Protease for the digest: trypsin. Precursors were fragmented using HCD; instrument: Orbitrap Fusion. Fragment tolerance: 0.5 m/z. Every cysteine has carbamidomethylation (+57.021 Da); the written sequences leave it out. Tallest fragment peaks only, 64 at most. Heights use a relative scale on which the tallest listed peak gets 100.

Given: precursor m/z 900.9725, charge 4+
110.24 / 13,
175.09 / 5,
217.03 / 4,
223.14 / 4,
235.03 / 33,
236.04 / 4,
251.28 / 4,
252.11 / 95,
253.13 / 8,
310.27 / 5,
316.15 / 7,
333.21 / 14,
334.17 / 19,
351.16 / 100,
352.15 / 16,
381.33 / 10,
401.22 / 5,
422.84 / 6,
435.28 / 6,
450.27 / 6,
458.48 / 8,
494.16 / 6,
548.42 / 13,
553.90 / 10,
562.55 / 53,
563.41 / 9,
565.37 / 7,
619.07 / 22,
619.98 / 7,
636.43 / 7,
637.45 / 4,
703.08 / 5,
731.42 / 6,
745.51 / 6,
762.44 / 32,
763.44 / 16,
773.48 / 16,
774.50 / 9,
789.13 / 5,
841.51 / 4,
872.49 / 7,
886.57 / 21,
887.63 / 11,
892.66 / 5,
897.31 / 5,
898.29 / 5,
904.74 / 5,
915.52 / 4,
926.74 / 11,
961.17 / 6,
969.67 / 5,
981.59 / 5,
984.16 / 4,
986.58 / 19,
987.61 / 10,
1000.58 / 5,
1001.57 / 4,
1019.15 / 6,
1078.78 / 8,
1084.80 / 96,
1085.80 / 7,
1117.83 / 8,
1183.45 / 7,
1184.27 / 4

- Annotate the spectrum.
  m/z 175.09: y1 +R
m/z 435.28: y3 +LF
m/z 762.44: y6 +PTE
m/z 450.27: y7(2+) +H
m/z 1000.58: y8 +T
m/z 565.37: y9(2+) +E
m/z 703.08: y11(2+) +FQ
m/z 841.51: y13(2+) +NY
m/z 926.74: y15(2+) +GL
m/z 252.11: b2 +NH
m/z 351.16: b3 +V
m/z 731.42: b7
m/z 422.84: b8(2+) +I
m/z 915.52: b9 +A
m/z 458.48: b9(2+)
m/z 986.58: b10 +A
m/z 562.55: b11(2+) +H
m/z 619.07: b12(2+) +I
m/z 235.03: b2-NH3
m/z 334.17: b3-NH3
m/z 333.21: b3-H2O or y5(2+)
m/z 110.24: immonium H
m/z 352.15: b3 M+1
m/z 763.44: y6 M+1
m/z 987.61: b10 M+1

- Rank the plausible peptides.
  NHVPVLAIAAHIPSSEIGLNYFQETHPTELFR
Chance of being right: 99%